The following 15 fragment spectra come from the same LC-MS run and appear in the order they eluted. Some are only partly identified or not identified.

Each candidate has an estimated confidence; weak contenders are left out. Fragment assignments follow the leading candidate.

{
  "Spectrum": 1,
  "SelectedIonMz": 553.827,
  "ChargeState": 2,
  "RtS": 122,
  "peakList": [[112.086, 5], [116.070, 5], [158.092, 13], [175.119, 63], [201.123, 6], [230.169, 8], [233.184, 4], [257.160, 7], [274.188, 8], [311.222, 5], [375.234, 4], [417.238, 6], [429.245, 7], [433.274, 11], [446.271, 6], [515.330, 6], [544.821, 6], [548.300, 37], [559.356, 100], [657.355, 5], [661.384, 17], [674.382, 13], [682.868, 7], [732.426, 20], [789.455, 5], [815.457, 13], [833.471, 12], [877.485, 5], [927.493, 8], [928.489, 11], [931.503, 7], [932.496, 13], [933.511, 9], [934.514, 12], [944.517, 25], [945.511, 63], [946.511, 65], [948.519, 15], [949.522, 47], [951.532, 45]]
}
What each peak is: 175.12 [y1 +R], 274.19 [y2 +V], 375.23 [y3 +T], 446.27 [y4 +A], 559.36 [y5 +L], 674.38 [y6 +D], 433.27 [b1 +[+304.2071]-Q], 548.30 [b2 +D], 661.38 [b3 +L], 732.43 [b4 +A], 833.47 [b5 +T], 158.09 [y1-NH3], 257.16 [y2-NH3], 429.25 [y4-NH3], 657.36 [y6-NH3], 815.46 [b5-H2O], 544.82 [precursor-H2O++], 201.12 [int TV], 112.09 [immonium R-NH3]
Putative peptide: [+304.2071]-QDLATVR
Confidence: firm, 99%
PTMs: a TMTpro tag on the N-terminus | Precursor neutral mass: 1105.639 Da | Termini: one end was not made by the enzyme

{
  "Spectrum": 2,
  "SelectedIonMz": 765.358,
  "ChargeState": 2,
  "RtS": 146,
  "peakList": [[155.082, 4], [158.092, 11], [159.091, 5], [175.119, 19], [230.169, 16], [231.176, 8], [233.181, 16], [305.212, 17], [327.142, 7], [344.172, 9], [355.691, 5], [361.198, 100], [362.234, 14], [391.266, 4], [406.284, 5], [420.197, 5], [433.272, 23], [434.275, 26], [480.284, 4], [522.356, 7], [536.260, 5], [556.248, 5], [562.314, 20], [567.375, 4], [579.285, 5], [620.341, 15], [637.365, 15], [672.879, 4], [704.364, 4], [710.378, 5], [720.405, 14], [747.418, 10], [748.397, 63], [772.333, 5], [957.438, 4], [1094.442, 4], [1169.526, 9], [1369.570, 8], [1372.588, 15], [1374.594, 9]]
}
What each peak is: 175.12 [y1 +R], 361.20 [y2 +W], 710.38 [b3 +[+304.2071]-NYQ], 957.44 [b5 +SC[+57.0215]], 1169.53 [b7 +PD], 158.09 [y1-NH3], 344.17 [y2-NH3], 556.25 [y4-NH3], 1094.44 [y8-NH3], 391.27 [a1], 159.09 [immonium W], 305.21 [tag ion]
Putative peptide: [+304.2071]-NYQSC[+57.0215]PDWR
Confidence: firm, 99%
PTMs: a TMTpro tag on the N-terminus and carbamidomethylation on C5 | Precursor neutral mass: 1528.701 Da | Termini: one end was not made by the enzyme

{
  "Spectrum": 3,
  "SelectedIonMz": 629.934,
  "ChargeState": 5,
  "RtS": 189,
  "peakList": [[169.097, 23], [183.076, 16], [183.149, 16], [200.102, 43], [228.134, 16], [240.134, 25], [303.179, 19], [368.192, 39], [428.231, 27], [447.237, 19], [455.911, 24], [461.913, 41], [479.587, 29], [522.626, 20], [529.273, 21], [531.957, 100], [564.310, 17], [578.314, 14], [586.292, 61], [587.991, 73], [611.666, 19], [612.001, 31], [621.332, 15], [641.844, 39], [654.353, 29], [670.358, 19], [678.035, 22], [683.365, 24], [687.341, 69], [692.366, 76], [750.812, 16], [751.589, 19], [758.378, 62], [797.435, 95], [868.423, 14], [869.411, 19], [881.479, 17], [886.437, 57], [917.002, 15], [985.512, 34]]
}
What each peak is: 303.18 [y3 +AGR], 529.27 [y5 +PE], 586.29 [y6 +G], 687.34 [y7 +T], 758.38 [y8 +A], 886.44 [y9 +Q], 985.51 [y10 +V], 641.84 [b9++], 428.23 [b9+++], 692.37 [b10++ +T], 461.91 [b10+++], 797.44 [b12++ +PL], 531.96 [b12+++], 564.31 [b13+++ +P], 881.48 [b14++ +A], 587.99 [b14+++], 917.00 [b15++ +A], 611.67 [b15+++], 654.35 [b16+++ +Q], 678.04 [b17+++ +A], 868.42 [y9-H2O], 869.41 [y9-NH3], 683.37 [b10-H2O++], 169.10 [int PA], 200.10 [int AQ], 228.13 [int QV], 240.13 [int PAA], 368.19 [int PAAQ], 612.00 [b15+++ M+1]
Putative peptide: [+304.2071]-RAEGLGHEQTPLPAAQAQVQATGPEAGR as its M+1 isotope
Confidence: firm, 98%
PTMs: a TMTpro tag on the N-terminus | Precursor neutral mass: 3144.634 Da (M+1 peak)

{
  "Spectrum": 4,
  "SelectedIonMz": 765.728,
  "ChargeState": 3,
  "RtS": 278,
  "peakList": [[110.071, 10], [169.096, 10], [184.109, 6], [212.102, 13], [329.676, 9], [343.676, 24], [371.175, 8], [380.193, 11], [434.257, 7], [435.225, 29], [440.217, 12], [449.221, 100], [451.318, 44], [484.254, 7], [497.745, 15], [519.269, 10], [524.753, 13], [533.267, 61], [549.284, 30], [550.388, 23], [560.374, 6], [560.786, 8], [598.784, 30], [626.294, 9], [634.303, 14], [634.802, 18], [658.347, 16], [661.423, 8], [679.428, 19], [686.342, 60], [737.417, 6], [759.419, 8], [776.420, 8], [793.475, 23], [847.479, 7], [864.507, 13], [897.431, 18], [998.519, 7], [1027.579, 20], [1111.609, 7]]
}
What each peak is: 451.32 [y1 +K[+304.2071]], 550.39 [y2 +V], 679.43 [y3 +E], 793.48 [y4 +N], 864.51 [y5 +A], 1027.58 [y6 +Y], 434.26 [b1 +[+304.2071]-E], 549.28 [b2 +D], 686.34 [b3 +H], 343.68 [b3++], 897.43 [b5 +PN], 449.22 [b5++], 497.75 [b6++ +P], 533.27 [b7++ +A], 598.78 [b8++ +M], 634.30 [b9++ +A], 661.42 [y3-H2O], 847.48 [y5-NH3], 440.22 [b5-H2O++], 524.75 [b7-NH3++], 658.35 [a3], 169.10 [int PA], 184.11 [int PN-CO], 212.10 [int PN], 371.18 [int PAMA], 380.19 [int PNPA], 110.07 [immonium H], 634.80 [b9++ M+1]
Putative peptide: [+304.2071]-EDHPNPAMAYANEVK[+304.2071] as its M+1 isotope
Confidence: firm, 99%
PTMs: a TMTpro tag on the N-terminus and a TMTpro tag on K15 | Precursor neutral mass: 2294.162 Da (M+1 peak)

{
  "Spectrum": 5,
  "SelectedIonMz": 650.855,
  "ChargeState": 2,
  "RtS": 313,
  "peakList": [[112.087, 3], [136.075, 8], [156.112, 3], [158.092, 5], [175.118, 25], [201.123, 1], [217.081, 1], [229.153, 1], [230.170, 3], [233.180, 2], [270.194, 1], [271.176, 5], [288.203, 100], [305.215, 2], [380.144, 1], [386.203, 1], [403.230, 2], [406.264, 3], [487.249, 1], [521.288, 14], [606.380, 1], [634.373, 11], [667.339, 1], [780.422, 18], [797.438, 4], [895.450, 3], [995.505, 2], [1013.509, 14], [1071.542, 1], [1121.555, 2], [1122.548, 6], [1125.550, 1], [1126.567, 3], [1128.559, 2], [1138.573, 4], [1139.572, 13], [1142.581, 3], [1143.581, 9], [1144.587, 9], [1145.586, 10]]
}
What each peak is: 175.12 [y1 +R], 288.20 [y2 +L], 403.23 [y3 +D], 667.34 [y5 +YT], 780.42 [y6 +L], 895.45 [y7 +D], 406.26 [b1 +[+304.2071]-T], 521.29 [b2 +D], 634.37 [b3 +L], 797.44 [b4 +Y], 1013.51 [b6 +TD], 158.09 [y1-NH3], 270.19 [y2-H2O], 271.18 [y2-NH3], 386.20 [y3-NH3], 487.25 [y4-NH3], 995.51 [b6-H2O], 606.38 [a3], 217.08 [int TD], 380.14 [int YTD], 112.09 [immonium R-NH3], 136.08 [immonium Y], 305.22 [tag ion]
Putative peptide: [+304.2071]-TDLYTDLR
Confidence: firm, 99%
PTMs: a TMTpro tag on the N-terminus | Precursor neutral mass: 1299.695 Da | Termini: one end was not made by the enzyme

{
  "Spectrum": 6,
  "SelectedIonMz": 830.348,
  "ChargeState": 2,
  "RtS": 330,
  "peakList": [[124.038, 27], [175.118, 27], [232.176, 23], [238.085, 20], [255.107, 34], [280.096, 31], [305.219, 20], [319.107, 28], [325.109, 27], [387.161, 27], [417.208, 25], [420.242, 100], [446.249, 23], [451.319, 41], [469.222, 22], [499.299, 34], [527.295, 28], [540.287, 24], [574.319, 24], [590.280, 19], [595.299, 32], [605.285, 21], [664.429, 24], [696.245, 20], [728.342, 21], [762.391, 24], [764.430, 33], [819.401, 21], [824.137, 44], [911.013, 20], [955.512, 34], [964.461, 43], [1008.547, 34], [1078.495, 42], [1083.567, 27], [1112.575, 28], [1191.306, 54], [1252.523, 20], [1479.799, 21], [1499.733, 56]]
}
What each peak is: 280.10 [y3 +M[+15.9949]GG], 696.25 [y9], 420.24 [b1 +[+304.2071]-D], 574.32 [b3 +PG], 762.39 [b5 +MG], 964.46 [b7 +AM], 1078.50 [b9 +GG], 319.11 [y4-H2O], 387.16 [y6-CH4SO]
Putative peptide: [+304.2071]-DPGMGAMGGMGGGM[+15.9949]GG
Confidence: fair, 70%
Lower-ranked matches: [+304.2071]-DPGMGAMGGM[+15.9949]GGGMGG, speculative, 5%
Precursor neutral mass: 1658.681 Da

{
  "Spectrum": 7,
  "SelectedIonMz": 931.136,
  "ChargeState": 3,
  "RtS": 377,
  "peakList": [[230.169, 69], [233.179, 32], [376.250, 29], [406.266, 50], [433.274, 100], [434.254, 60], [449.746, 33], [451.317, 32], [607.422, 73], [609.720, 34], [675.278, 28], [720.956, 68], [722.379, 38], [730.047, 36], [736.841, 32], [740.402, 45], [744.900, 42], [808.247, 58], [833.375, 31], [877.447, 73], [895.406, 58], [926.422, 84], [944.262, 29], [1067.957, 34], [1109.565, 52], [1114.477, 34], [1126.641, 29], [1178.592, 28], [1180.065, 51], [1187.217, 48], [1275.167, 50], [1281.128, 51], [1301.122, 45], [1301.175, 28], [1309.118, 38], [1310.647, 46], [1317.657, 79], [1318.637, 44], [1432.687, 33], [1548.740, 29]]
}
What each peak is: 451.32 [y1 +K[+304.2071]], 607.42 [y2 +R], 433.27 [b1 +[+304.2071]-Q]
Putative peptide: [+304.2071]-QEFEVMEDHAGTYGLGDRK[+304.2071] as its M+1 isotope
Confidence: tentative, 50%
Precursor neutral mass: 2790.386 Da (M+1 peak)

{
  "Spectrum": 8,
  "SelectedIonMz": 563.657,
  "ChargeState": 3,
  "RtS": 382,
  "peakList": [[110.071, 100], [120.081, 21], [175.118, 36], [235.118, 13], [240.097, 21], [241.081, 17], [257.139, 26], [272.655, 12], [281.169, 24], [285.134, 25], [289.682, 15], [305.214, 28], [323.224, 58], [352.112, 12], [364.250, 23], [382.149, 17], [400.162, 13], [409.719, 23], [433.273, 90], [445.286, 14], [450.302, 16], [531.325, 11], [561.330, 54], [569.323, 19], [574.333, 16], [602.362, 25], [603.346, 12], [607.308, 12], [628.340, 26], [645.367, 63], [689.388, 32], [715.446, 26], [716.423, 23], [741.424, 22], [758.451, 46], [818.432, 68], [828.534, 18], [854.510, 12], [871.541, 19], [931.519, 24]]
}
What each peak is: 175.12 [y1 +R], 445.29 [y3 +LR[+0.9840]], 574.33 [y4 +E], 645.37 [y5 +A], 758.45 [y6 +I], 871.54 [y7 +L], 433.27 [b1 +[+304.2071]-Q], 561.33 [b2 +Q], 689.39 [b3 +Q], 818.43 [b4 +E], 931.52 [b5 +L], 628.34 [y5-NH3], 741.42 [y6-NH3], 854.51 [y7-NH3], 305.21 [tag ion]
Putative peptide: [+304.2071]-QQQELIAELR[+0.9840]R
Confidence: good, 90%
PTMs: a TMTpro tag on the N-terminus and citrullination on R10 | Precursor neutral mass: 1687.949 Da

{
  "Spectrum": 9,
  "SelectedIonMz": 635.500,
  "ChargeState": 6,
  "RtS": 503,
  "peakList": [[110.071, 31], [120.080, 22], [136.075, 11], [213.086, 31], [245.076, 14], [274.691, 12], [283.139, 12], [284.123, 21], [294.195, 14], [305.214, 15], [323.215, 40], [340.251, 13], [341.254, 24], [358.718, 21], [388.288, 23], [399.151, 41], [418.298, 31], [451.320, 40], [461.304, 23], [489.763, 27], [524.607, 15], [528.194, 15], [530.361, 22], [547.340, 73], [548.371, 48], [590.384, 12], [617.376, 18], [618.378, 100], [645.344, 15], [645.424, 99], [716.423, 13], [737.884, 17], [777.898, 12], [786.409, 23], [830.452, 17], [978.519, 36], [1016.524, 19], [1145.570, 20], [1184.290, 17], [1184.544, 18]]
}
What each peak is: 451.32 [y1 +K[+304.2071]], 548.37 [y2 +P], 274.69 [y2++], 645.42 [y3 +P], 323.22 [y3++], 645.34 [y8++], 737.88 [y10++ +GQ], 786.41 [y11++ +P], 524.61 [y11+++], 418.30 [b1 +[+304.2071]-L], 547.34 [b2 +E], 618.38 [b3 +A], 830.45 [b5 +PD], 1016.52 [b7 +AD], 1145.57 [b8 +E], 530.36 [y2-H2O], 777.90 [y11-NH3++], 590.38 [a3], 213.09 [int PD], 245.08 [int DE], 283.14 [int PGQ], 284.12 [int APD], 399.15 [int PDAD], 528.19 [int PDADE], 716.42 [int PK[+304.2071]GE], 978.52 [int PK[+304.2071]GEFD], 110.07 [immonium H], 120.08 [immonium F], 136.08 [immonium Y], 305.21 [tag ion]
Putative peptide: [+304.2071]-LEAPDADELPK[+304.2071]GEFDPGQDTYQHPPK[+304.2071] as its M+1 isotope
Confidence: good, 90%
PTMs: a TMTpro tag on the N-terminus, a TMTpro tag on K11 and a TMTpro tag on K26 | Precursor neutral mass: 3806.956 Da (M+1 peak)

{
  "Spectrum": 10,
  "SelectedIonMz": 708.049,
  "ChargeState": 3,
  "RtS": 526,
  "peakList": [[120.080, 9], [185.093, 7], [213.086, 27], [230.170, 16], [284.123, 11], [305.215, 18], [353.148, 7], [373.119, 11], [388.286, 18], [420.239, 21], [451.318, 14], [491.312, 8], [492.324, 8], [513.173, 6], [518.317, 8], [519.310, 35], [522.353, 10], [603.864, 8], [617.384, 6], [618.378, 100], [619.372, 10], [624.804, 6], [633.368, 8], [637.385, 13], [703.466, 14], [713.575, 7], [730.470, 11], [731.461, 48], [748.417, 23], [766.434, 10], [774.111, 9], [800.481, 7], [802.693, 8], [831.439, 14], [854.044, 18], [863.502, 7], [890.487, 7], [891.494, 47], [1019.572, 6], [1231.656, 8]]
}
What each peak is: 451.32 [y1 +K[+304.2071]], 522.35 [y2 +A], 637.39 [y3 +D], 766.43 [y4 +E], 1019.57 [y7 +AS[-18.0106]L], 1231.66 [y9 +PD], 420.24 [b1 +[+304.2071]-D], 519.31 [b2 +V], 618.38 [b3 +V], 731.46 [b4 +I], 891.49 [b5 +C[+57.0215]], 619.37 [y3-H2O], 748.42 [y4-H2O], 491.31 [a2], 703.47 [a4], 863.50 [a5], 185.09 [int PD-CO], 213.09 [int PD], 284.12 [int PDA], 353.15 [int PDAS[-18.0106]], 373.12 [int C[+57.0215]PD], 305.22 [tag ion]
Putative peptide: [+304.2071]-DVVIC[+57.0215]PDAS[-18.0106]LEDAK[+304.2071]
Confidence: tentative, 60%
Lower-ranked matches: [+304.2071]-DVVIC[+57.0215]PDASLE[-18.0106]DAK[+304.2071], speculative, 15%; [+304.2071]-DVVIC[+57.0215]PD[-18.0106]ASLEDAK[+304.2071], speculative, 10%
Precursor neutral mass: 2121.125 Da

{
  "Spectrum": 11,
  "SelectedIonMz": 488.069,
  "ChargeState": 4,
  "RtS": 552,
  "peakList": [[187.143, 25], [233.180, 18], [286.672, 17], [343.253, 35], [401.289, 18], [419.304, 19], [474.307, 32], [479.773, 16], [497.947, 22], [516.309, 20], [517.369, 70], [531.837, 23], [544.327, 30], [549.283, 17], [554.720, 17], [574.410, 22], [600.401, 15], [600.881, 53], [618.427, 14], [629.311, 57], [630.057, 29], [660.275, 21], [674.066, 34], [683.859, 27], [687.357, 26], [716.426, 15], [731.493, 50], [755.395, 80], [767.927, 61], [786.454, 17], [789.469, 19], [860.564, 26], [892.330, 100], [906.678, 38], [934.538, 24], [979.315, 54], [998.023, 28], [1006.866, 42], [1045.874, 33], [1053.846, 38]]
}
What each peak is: 860.56 [y5], 474.31 [y6++ +S], 517.37 [b2 +[+304.2071]-LV], 731.49 [b4 +TI], 600.40 [b3-H2O]
Putative peptide: [+304.2071]-LVTIIRSGVK[+304.2071]PR as its M+2 isotope
Confidence: tentative, 40%
Precursor neutral mass: 1948.247 Da (M+2 peak)

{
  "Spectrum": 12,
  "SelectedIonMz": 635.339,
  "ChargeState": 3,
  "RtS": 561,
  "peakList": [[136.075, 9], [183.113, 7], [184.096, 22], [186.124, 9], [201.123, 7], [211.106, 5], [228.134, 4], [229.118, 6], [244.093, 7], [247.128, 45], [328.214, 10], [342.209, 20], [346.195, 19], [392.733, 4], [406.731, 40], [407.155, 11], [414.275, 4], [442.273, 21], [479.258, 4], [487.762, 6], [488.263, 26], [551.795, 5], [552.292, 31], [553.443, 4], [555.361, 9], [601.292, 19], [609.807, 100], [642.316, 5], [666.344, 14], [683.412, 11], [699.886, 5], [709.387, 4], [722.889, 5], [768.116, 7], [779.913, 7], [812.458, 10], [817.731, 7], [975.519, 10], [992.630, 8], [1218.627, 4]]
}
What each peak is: none
Putative peptide: unidentified
Precursor neutral mass: 1902.995 Da

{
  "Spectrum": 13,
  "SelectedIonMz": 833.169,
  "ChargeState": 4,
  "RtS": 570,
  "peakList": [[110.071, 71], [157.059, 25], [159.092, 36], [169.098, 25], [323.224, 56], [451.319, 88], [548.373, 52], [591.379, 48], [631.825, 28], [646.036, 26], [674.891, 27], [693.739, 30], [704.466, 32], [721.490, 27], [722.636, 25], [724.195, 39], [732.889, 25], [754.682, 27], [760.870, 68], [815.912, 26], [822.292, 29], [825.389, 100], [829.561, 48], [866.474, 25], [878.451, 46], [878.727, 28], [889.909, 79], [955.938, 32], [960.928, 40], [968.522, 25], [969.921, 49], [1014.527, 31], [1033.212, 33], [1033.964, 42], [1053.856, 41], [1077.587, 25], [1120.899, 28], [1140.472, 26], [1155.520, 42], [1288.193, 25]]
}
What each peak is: 451.32 [y1 +K[+304.2071]], 631.83 [b7++], 760.87 [b9++ +EE], 825.39 [b10++ +E], 889.91 [b11++ +E], 969.92 [b12++ +C[+57.0215]], 1033.96 [b13++ +Q], 960.93 [b12-H2O++], 110.07 [immonium H], 159.09 [immonium W]
Putative peptide: [+304.2071]-EYLQTHWEEEEC[+57.0215]QQ[+0.9840]DVSLLRK[+304.2071]
Confidence: speculative, 20%
Lower-ranked matches: [+304.2071]-EYLQTHWEEEEC[+57.0215]Q[+0.9840]QDVSLLRK[+304.2071], speculative, 20%
Precursor neutral mass: 3328.647 Da

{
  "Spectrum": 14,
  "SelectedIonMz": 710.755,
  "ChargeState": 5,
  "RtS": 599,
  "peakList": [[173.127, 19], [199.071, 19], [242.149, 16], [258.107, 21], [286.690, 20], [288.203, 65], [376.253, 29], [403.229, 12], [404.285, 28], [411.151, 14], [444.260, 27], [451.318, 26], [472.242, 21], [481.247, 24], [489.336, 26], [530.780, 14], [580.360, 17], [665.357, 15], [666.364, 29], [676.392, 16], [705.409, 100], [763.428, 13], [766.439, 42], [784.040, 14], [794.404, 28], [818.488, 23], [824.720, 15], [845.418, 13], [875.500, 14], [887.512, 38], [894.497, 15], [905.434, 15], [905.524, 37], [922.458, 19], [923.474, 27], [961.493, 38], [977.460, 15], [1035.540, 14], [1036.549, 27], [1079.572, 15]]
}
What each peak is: 451.32 [y1 +K[+304.2071]], 580.36 [y2 +E], 766.44 [y3 +W], 894.50 [y4 +Q], 376.25 [b1 +[+304.2071]-A], 489.34 [b2 +I], 705.41 [b4 +TD], 818.49 [b5 +L], 905.52 [b6 +S], 887.51 [b6-H2O]
Putative peptide: [+304.2071]-AITDLSLQ[+0.9840]ETSADEM[+15.9949]TFREGHQWEK[+304.2071] as its M+2 isotope
Confidence: fair, 75%
Lower-ranked matches: [+304.2071]-AITDLSLQETSADEM[+15.9949]TFREGHQWEK[+304.2071] as its M+3 isotope, speculative, 5%; [+304.2071]-AITDLSLQETSADEM[+15.9949]TFREGHQ[+0.9840]WEK[+304.2071] as its M+2 isotope, speculative, 5%
Precursor neutral mass: 3548.739 Da (M+2 peak)

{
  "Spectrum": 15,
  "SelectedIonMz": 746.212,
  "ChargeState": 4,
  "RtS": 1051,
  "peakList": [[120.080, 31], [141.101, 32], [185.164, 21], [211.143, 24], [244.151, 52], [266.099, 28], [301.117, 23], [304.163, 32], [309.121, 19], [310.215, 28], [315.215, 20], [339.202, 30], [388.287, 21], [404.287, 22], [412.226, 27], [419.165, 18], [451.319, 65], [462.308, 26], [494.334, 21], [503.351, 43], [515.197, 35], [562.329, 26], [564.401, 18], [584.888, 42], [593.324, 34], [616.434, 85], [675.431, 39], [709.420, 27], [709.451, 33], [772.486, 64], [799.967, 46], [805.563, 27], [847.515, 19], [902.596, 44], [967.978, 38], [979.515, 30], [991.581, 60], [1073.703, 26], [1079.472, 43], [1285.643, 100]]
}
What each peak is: 451.32 [y1 +K[+304.2071]], 564.40 [y2 +L], 902.60 [y5 +PLQ], 404.29 [b1 +[+304.2071]-V], 503.35 [b2 +V], 616.43 [b3 +L], 847.52 [b6 +SSG], 991.58 [b8 +SG], 675.43 [y3-NH3], 584.89 [y8-NH3++], 772.49 [b5-H2O], 339.20 [int PLQ], 593.32 [int PGLDLP]
Putative peptide: [+304.2071]-VVLSSGSGPGLDLPLVLGLPLQLK[+304.2071] as its M+1 isotope
Confidence: good, 90%
PTMs: a TMTpro tag on the N-terminus and a TMTpro tag on K24 | Precursor neutral mass: 2980.819 Da (M+1 peak)

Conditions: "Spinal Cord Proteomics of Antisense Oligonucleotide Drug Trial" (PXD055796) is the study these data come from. Sample from Homo sapiens. Post-mortem spinal cord tissue from C9orf72 ALS patients treated with the antisense oligonucleotide BIIB078, untreated C9orf72 ALS cases and controls was profiled by global proteomics to assess target engagement and proteome changes. Samples were TMT-multiplexed in two batches, each fractionated offline by high-pH reversed-phase chromatography. Recorded for this sample: run type: fraction series; material: spinal cord tissue; extract: high-pH reversed-phase peptide fraction; fraction: 58. The digest was prepared with trypsin. Recorded with HCD fragmentation (instrument: Orbitrap Astral).